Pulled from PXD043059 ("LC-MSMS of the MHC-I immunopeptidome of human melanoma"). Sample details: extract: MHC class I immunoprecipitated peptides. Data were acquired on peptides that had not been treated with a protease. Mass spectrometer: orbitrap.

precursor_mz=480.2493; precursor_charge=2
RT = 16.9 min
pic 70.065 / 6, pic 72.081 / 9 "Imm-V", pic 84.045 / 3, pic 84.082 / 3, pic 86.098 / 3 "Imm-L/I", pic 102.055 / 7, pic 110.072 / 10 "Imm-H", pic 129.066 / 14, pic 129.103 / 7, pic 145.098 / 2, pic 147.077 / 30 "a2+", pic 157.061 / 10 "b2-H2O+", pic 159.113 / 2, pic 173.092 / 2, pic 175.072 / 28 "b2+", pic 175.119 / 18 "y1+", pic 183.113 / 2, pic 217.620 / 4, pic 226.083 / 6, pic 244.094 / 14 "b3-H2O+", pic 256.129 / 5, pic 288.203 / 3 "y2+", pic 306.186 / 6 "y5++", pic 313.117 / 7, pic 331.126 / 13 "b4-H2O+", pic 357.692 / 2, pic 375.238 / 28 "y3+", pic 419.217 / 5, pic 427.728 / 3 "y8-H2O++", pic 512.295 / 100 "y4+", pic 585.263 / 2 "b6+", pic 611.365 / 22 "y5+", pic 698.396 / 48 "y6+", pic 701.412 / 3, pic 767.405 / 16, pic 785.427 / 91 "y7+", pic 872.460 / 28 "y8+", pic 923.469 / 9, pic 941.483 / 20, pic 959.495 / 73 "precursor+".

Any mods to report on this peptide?
No, none to report.

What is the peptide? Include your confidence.
SSSSVHSIR (almost certain)

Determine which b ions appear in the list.
b2 and b6.

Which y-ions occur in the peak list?
y1, y2, y3, y4, y5, y6, y7 and y8.